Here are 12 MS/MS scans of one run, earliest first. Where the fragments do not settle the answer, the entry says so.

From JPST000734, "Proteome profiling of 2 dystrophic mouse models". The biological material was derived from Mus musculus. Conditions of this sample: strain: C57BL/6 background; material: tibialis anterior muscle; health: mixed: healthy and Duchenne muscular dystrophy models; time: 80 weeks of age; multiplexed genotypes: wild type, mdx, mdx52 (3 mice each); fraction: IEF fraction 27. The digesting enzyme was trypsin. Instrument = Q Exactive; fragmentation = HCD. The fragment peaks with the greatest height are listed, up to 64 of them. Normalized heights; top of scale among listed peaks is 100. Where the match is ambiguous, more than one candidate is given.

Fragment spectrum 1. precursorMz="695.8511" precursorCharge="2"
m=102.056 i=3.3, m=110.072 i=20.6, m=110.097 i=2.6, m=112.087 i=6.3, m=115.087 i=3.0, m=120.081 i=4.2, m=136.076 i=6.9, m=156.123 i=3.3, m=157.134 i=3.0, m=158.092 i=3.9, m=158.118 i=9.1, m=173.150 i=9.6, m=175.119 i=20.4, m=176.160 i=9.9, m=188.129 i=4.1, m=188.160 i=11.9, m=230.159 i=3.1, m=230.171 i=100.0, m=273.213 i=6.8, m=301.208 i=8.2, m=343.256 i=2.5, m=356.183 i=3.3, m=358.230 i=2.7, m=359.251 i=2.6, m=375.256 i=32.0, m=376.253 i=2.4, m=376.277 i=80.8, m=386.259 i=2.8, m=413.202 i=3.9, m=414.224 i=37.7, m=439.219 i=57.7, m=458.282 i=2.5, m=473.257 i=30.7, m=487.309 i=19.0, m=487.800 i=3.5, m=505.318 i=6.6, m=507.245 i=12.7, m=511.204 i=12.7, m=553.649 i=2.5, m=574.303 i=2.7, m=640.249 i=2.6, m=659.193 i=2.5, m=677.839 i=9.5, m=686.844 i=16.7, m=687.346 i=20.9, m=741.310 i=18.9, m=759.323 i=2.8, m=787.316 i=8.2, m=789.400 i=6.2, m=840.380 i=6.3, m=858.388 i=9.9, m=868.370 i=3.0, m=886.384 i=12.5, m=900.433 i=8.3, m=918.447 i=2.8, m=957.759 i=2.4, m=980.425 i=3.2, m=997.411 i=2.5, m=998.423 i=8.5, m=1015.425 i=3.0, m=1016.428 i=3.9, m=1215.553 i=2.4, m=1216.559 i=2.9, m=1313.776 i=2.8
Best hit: (tmt)-AGDEFVEK(tmt) with a calcium ion in place of two protons (+37.947 Da); the site is not settled
Probability correct: 90%
Peak identities:
376.277  y1
505.318  y2
918.447  y5
301.208  b1
358.230  b2
473.257  b3
640.249  b4
787.316  b5
886.384  b6
1015.425  b7
359.251  y1-NH3
487.309  y2-H2O
900.433  y5-H2O
868.370  b6-H2O
997.411  b7-H2O
273.213  a1
759.323  a5
858.388  a6
686.844  precursor-H2O^2
102.056  immonium E
120.081  immonium F
230.171  whole tag
687.346  precursor-H2O^2+i

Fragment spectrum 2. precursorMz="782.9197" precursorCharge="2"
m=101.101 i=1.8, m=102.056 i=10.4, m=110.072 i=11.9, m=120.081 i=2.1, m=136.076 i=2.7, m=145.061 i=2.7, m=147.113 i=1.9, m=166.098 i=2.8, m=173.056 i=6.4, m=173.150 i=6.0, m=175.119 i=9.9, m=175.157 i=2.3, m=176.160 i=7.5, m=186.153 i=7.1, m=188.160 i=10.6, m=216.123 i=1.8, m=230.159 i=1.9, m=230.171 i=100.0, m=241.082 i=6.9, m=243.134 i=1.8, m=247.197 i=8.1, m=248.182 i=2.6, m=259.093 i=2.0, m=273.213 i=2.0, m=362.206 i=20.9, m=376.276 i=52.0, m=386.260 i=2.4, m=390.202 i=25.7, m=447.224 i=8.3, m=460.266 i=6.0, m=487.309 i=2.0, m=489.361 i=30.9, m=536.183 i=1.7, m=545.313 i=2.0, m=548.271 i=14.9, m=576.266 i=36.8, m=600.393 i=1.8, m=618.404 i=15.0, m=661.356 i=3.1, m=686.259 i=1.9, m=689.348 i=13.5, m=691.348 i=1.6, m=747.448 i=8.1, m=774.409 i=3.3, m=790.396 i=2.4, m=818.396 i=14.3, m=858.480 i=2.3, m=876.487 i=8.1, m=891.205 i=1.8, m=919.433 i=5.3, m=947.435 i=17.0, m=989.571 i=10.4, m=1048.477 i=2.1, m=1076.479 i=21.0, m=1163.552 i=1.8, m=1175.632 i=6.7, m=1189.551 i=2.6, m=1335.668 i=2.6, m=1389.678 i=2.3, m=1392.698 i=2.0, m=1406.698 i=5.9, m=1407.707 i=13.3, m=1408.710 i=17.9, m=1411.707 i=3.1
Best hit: unknown

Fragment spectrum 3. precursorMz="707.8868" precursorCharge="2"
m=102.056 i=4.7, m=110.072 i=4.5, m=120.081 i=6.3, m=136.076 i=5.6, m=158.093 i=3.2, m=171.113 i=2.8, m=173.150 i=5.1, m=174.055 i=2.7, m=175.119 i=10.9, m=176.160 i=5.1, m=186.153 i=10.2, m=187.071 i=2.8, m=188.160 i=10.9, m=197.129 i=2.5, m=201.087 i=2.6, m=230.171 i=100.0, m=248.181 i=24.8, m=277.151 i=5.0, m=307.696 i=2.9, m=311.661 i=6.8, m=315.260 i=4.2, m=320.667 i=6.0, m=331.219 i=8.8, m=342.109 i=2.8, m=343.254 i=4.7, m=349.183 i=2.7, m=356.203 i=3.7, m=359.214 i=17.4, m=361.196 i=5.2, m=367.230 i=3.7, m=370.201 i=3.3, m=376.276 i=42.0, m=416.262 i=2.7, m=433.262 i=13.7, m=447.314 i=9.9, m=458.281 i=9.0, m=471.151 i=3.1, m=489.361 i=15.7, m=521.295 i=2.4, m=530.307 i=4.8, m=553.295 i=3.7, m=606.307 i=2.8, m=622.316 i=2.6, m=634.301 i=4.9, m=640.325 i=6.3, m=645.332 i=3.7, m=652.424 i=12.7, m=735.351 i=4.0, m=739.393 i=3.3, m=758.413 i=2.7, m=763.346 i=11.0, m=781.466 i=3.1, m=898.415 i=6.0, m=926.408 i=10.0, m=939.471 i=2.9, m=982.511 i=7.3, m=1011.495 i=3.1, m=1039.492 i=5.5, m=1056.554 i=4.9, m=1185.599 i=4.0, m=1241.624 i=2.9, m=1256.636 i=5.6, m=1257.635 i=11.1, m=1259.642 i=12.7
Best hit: (tmt)-EGW(diox)EYLK(tmt)
Probability correct: 90%
Peak identities:
376.276  y1
489.361  y2
652.424  y3
781.466  y4
1056.554  y6
359.214  b1
634.301  b3
763.346  b4
926.408  b5
1039.492  b6
982.511  y5-NH3
331.219  a1
606.307  a3
735.351  a4
898.415  a5
1011.495  a6
102.056  immonium E
136.076  immonium Y
230.171  whole tag

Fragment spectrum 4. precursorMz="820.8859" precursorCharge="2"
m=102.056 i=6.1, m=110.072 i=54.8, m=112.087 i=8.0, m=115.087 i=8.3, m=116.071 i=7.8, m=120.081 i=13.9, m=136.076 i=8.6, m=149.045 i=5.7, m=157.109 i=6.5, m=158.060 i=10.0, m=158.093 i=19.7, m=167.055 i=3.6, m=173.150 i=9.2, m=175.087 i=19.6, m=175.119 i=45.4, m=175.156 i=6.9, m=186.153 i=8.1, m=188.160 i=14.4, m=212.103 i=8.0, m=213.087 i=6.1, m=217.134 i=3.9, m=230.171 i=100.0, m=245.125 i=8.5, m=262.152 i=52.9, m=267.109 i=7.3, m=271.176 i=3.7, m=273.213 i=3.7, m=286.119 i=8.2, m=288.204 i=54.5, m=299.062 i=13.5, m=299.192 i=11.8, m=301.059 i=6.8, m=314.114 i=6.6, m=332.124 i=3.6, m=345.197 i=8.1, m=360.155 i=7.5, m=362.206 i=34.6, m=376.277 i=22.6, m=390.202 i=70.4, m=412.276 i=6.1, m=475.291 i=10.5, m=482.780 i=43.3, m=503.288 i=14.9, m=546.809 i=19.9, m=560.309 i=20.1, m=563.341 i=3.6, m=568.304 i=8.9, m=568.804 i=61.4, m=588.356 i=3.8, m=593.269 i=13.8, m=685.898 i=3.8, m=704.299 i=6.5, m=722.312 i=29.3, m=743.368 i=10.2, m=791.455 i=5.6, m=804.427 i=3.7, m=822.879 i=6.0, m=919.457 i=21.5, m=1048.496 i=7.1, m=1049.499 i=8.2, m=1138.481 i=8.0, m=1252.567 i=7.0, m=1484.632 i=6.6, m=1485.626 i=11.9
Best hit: (tmt)-C(cam)LGPFDEW(ox)ESR
Probability correct: 75%
Peak identities:
175.119  y1
262.152  y2
593.269  y4
722.312  y5
1138.481  y9
390.202  b1
503.288  b2
560.309  b3
804.427  b5
919.457  b6
1048.496  b7
157.109  y1-H2O
158.093  y1-NH3
245.125  y2-NH3
704.299  y5-H2O
362.206  a1
475.291  a2
360.155  PFD internal
102.056  immonium E
112.087  immonium R-NH3
120.081  immonium F
230.171  whole tag
1049.499  b7+i

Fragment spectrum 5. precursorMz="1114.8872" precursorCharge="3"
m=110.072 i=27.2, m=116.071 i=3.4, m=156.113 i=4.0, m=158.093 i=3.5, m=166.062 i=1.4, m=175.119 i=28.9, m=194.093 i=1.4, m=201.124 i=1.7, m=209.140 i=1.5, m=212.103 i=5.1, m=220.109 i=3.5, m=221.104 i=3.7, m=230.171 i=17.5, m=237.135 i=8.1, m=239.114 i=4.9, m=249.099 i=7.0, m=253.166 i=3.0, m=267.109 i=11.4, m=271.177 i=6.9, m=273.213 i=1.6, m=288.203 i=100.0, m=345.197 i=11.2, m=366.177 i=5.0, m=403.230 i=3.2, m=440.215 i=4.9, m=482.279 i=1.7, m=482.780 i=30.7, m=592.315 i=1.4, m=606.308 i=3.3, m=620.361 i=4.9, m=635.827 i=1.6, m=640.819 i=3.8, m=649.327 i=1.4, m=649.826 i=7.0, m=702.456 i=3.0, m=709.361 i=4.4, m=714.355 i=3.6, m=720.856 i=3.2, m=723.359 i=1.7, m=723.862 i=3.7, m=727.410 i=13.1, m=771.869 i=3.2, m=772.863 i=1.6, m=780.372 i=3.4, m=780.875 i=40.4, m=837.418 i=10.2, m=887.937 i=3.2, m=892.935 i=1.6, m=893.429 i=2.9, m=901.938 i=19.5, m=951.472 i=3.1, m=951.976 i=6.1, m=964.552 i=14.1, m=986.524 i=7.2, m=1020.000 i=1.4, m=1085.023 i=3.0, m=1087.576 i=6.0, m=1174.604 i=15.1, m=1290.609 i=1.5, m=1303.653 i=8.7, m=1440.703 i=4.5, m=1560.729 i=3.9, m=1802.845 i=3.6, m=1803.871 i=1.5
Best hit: (tmt)-DK(tmt)FDSC(cam)SFDLEVHESTGTTPNIDIR selected as M+1
Probability correct: 99%
Peak identities:
175.119  y1
288.203  y2
403.230  y3
727.410  y6
986.524  y9
1087.576  y10
1174.604  y11
1303.653  y12
1440.703  y13
720.856  y13^2
345.197  b1
702.456  b2
964.552  b4
482.780  b4^2
606.308  b6^2
649.826  b7^2
723.359  b8^2
1560.729  b9
780.875  b9^2
837.418  b10^2
901.938  b11^2
951.472  b12^2
1020.000  b13^2
158.093  y1-NH3
271.177  y2-NH3
640.819  b7-H2O^2
714.355  b8-H2O^2
771.869  b9-H2O^2
892.935  b11-H2O^2
893.429  b11-NH3^2
209.140  VH-CO internal
212.103  PN internal
237.135  VH internal
239.114  HE-CO internal
249.099  HE-H2O internal
267.109  HE internal
366.177  EVH internal
440.215  PNID internal
620.361  K(tmt)FD internal
110.072  immonium H
230.171  whole tag
723.862  b8^2+i
951.976  b12^2+i

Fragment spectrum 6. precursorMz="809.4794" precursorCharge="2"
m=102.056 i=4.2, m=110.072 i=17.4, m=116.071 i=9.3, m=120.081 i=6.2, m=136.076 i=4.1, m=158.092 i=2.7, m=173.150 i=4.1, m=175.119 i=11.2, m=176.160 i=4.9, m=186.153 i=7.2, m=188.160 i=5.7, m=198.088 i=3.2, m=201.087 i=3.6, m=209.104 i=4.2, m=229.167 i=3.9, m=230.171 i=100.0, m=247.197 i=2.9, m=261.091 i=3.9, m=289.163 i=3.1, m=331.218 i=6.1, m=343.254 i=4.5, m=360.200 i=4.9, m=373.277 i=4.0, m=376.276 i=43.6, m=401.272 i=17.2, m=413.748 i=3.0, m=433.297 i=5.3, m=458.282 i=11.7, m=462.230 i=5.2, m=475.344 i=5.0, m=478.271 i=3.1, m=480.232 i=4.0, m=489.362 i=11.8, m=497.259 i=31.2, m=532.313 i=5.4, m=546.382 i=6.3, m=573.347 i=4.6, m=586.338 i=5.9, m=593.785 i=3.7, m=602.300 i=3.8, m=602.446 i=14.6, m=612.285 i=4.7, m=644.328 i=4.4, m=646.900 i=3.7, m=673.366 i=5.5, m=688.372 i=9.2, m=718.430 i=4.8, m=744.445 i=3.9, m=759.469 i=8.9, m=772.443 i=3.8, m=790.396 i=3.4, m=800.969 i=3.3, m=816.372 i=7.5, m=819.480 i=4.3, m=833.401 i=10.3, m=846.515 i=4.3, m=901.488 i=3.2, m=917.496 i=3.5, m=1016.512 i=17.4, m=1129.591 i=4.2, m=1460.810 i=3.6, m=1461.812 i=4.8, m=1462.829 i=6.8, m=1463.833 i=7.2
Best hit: (tmt)-K(succ)QSVEDILK(tmt)
Probability correct: 90%
Peak identities:
376.276  y1
489.362  y2
602.446  y3
846.515  y5
458.282  b1
586.338  b2
673.366  b3
772.443  b4
901.488  b5
1016.512  b6
1129.591  b7
744.445  a4
800.969  precursor-NH3^2
102.056  immonium E
230.171  whole tag

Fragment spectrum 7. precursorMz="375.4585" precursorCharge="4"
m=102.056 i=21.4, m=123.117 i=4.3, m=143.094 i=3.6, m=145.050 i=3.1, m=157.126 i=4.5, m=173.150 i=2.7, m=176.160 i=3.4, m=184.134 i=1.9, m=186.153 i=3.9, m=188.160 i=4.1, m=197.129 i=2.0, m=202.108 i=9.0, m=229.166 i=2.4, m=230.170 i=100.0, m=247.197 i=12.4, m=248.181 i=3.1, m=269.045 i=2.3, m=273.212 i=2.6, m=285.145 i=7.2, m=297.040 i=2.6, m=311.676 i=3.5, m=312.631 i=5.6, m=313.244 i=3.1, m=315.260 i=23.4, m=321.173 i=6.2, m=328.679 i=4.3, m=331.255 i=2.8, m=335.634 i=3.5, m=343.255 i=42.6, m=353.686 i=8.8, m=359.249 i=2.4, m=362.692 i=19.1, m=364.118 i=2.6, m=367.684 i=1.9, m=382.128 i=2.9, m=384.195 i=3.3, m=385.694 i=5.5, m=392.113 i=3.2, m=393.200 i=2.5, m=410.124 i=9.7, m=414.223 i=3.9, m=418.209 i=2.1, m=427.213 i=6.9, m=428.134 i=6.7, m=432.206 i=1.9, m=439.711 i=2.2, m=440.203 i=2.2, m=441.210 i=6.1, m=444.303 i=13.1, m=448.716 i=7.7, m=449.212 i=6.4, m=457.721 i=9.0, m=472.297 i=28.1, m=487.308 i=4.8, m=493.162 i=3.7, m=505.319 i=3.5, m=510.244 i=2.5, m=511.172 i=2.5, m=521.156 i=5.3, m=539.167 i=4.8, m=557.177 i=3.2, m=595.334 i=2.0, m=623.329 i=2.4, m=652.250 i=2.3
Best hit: (tmt)-LEIEELEK(tmt) with a calcium ion in place of two protons (+37.947 Da) (unlocalised)
Probability correct: 90%
Peak identities:
328.679  y3^2
393.200  y4^2
457.721  y5^2
343.255  b1
472.297  b2
359.249  y1-NH3
384.195  y4-H2O^2
448.716  y5-H2O^2
449.212  y5-NH3^2
315.260  a1
444.303  a2
392.113  ELE(ca)-H2O internal
410.124  ELE(ca) internal
539.167  EELE(ca) internal
102.056  immonium E
230.170  whole tag

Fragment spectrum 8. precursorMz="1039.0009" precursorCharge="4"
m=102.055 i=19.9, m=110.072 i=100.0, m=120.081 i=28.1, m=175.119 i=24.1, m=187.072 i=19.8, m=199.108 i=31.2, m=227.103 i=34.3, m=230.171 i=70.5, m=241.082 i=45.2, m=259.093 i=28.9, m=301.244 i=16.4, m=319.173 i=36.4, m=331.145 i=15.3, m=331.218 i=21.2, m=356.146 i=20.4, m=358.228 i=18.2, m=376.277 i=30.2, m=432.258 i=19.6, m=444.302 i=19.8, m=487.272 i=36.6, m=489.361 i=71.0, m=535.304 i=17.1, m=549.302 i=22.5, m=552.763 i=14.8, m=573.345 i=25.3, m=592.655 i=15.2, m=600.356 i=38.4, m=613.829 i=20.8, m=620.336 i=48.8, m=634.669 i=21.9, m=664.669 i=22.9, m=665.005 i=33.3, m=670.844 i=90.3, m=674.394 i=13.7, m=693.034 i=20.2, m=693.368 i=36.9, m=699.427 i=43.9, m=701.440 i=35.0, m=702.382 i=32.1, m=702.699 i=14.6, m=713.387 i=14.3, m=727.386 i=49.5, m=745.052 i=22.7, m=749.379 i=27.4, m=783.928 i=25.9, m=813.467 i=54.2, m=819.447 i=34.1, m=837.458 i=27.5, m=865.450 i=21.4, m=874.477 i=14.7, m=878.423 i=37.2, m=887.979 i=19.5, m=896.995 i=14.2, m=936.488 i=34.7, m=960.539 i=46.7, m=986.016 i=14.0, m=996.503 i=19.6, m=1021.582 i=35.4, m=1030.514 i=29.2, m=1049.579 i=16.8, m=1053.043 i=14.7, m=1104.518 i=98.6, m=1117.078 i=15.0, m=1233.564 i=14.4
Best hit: (tmt)-QELVNFHQDLLAHC(cam)GIQLEGEEEEPEEESTLGSR selected as M+1
Probability correct: 99%
Peak identities:
175.119  y1
319.173  y3
432.258  y4
620.336  y6
749.379  y7
878.423  y8
1104.518  y10
552.763  y10^2
1233.564  y11
358.228  b1
487.272  b2
600.356  b3
699.427  b4
813.467  b5
960.539  b6
549.302  b7^2
670.844  b9^2
727.386  b10^2
783.928  b11^2
819.447  b12^2
887.979  b13^2
996.503  b15^2
664.669  b15^3
1053.043  b16^2
1117.078  b17^2
745.052  b17^3
187.072  EG internal
199.108  EP-CO internal
227.103  EP internal
241.082  EE-H2O internal
259.093  EE internal
331.145  C(cam)GI internal
356.146  EEP internal
102.055  immonium E
110.072  immonium H
120.081  immonium F
230.171  whole tag
665.005  b15^3+i

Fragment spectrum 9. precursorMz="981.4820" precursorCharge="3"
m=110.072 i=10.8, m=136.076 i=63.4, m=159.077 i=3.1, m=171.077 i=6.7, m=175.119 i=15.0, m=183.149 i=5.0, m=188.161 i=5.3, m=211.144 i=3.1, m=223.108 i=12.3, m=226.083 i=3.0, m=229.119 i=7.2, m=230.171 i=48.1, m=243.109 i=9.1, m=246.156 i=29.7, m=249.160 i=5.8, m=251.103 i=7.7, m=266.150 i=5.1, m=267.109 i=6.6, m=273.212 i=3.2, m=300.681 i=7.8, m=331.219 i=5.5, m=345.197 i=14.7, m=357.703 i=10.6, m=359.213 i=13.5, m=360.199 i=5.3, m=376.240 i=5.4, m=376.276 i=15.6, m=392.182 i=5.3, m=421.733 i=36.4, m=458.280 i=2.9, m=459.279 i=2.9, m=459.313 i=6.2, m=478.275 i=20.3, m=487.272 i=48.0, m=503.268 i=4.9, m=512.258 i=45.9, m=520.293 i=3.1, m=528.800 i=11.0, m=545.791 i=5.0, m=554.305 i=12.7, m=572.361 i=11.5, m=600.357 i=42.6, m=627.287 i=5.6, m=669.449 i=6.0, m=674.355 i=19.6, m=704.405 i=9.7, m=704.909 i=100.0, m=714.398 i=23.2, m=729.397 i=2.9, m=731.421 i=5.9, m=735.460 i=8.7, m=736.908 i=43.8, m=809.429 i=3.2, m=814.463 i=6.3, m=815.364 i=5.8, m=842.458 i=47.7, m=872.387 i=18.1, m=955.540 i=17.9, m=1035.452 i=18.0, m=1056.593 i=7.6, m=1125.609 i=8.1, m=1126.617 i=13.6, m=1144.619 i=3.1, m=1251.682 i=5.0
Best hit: (tmt)-EQINQLTSYIDASNVYGSTDHEAR selected as M+2
Probability correct: 99%
Peak identities:
175.119  y1
246.156  y2
512.258  y4
627.287  y5
815.364  y7
872.387  y8
1035.452  y9
359.213  b1
487.272  b2
600.357  b3
714.398  b4
842.458  b5
955.540  b6
1056.593  b7
1125.609  b8-H2O
331.219  a1
459.279  a2
572.361  a3
814.463  a5
159.077  AS internal
223.108  SY-CO internal
229.119  ID internal
243.109  NQ internal
251.103  SY internal
267.109  HE internal
392.182  YID internal
110.072  immonium H
136.076  immonium Y
230.171  whole tag
1126.617  b8-H2O+i

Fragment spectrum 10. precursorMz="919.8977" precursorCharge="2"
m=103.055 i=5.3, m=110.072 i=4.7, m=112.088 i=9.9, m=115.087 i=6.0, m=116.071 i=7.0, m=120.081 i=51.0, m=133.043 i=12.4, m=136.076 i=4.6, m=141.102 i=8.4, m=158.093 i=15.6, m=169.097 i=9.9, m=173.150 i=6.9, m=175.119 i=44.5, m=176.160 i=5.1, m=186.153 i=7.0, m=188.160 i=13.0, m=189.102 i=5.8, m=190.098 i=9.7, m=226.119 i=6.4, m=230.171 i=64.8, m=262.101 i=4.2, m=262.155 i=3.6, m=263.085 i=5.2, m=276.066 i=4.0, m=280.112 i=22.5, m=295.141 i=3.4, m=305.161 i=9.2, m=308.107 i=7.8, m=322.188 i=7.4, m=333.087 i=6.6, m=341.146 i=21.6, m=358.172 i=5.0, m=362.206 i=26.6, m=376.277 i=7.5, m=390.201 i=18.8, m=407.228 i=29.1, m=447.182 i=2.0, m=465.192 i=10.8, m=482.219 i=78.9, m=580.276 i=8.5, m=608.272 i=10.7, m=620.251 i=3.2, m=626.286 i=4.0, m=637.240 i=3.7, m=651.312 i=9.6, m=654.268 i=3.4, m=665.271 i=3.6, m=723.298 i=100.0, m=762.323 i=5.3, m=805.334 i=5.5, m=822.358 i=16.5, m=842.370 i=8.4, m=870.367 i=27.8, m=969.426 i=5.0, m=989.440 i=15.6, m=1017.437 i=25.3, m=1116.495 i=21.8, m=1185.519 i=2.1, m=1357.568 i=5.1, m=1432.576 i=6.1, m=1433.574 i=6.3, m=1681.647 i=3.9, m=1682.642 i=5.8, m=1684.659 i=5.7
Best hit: (tmt)-C(cam)W(diox)DFFPAGDC(cam)FR
Probability correct: 90%
Peak identities:
175.119  y1
322.188  y2
482.219  y3
654.268  y5
822.358  y7
969.426  y8
1116.495  y9
390.201  b1
608.272  b2
723.298  b3
870.367  b4
1017.437  b5
1185.519  b7
1357.568  b9
158.093  y1-NH3
305.161  y2-NH3
465.192  y3-NH3
637.240  y5-NH3
805.334  y7-NH3
1432.576  y11-NH3
362.206  a1
580.276  a2
842.370  a4
989.440  a5
141.102  PA-CO internal
169.097  PA internal
226.119  PAG internal
276.066  DC(cam) internal
280.112  C(cam)F-CO internal
308.107  C(cam)F internal
333.087  GDC(cam) internal
341.146  PAGD internal
112.088  immonium R-NH3
120.081  immonium F
133.043  immonium C(cam)
230.171  whole tag
1433.574  y11-NH3+i

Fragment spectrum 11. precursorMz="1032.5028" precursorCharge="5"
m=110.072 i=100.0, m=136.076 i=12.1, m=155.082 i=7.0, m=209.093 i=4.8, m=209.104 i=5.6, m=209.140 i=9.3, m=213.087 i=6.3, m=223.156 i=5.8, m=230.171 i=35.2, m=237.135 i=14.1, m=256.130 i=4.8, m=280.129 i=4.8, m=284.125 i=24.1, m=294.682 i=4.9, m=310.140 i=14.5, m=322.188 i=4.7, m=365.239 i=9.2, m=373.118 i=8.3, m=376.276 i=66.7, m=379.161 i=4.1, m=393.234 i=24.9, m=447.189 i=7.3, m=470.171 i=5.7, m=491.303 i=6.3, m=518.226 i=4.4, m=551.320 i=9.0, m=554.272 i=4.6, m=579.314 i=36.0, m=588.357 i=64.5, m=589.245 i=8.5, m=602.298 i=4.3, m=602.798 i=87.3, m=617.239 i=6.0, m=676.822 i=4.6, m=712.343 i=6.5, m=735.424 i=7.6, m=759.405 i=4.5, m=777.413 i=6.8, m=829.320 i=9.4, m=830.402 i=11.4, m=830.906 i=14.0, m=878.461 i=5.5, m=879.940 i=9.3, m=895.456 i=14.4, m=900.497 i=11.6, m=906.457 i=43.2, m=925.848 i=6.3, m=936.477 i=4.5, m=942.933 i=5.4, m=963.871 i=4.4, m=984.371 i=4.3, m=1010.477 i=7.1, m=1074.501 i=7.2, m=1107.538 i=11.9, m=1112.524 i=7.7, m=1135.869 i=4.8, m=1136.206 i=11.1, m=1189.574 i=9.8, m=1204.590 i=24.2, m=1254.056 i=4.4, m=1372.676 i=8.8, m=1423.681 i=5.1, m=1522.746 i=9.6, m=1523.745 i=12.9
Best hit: (tmt)-YWPTEPGEYAVHVIC(cam)DDEDIRDSPFIAHIQPAPPDC(cam)FPDK(tmt) selected as M+3
Probability correct: 98%
Peak identities:
376.276  y1
491.303  y2
588.357  y3
294.682  y3^2
735.424  y4
895.456  y5
1010.477  y6
1107.538  y7
554.272  y7^2
1204.590  y8
602.798  y8^2
1372.676  y10
393.234  b1
579.314  b2
777.413  b4
906.457  b5
1189.574  b8
1423.681  b10
1522.746  b11
830.402  b12^2
879.940  b13^2
936.477  b14^2
1074.501  b25^3
1135.869  b27^3
759.405  b4-H2O
365.239  a1
551.320  a2
878.461  a5
155.082  PG internal
209.104  AH internal
209.140  VH-CO internal
213.087  PD internal
237.135  VH internal
284.125  EPG internal
310.140  PPD internal
322.188  IAH internal
373.118  PDC(cam) internal
447.189  PGEY internal
470.171  PPDC(cam) internal
518.226  PGEYA internal
617.239  PPDC(cam)F internal
110.072  immonium H
136.076  immonium Y
230.171  whole tag
830.906  b12^2+i
1136.206  b27^3+i
1523.745  b11+i

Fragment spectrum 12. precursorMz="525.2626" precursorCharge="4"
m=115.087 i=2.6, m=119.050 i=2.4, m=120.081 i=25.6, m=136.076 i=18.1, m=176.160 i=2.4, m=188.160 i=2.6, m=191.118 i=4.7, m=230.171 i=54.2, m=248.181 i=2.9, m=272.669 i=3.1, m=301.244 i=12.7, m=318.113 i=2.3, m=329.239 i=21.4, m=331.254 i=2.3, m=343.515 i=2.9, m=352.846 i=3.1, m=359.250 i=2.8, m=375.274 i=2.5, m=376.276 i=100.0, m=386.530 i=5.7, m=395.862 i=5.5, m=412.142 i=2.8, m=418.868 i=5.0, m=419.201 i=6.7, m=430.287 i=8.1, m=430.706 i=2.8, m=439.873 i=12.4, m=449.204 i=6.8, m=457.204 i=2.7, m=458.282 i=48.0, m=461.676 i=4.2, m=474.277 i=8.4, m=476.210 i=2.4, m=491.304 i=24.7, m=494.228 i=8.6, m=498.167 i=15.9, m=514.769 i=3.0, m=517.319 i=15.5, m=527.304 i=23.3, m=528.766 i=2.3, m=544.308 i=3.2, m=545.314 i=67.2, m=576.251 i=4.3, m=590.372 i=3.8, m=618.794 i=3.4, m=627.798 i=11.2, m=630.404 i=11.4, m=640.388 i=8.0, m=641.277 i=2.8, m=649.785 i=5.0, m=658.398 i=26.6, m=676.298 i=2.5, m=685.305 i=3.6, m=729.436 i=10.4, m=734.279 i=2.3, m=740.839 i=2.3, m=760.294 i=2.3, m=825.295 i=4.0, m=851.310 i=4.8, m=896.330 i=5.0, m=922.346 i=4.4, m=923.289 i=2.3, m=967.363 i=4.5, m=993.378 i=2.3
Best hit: (tmt)-VESLAAFAEC(cam)YVDK(tmt) with a calcium ion in place of two protons (+37.947 Da); the site is not settled
Probability correct: 90%
Peak identities:
376.276  y1
491.304  y2
590.372  y3
576.251  y7^2
649.785  y8^2
685.305  y9^2
329.239  b1
458.282  b2
545.314  b3
658.398  b4
729.436  b5
359.250  y1-NH3
474.277  y2-NH3
641.277  y8-NH3^2
676.298  y9-H2O^2
527.304  b3-H2O
640.388  b4-H2O
301.244  a1
430.287  a2
517.319  a3
630.404  a4
120.081  immonium F
136.076  immonium Y
230.171  whole tag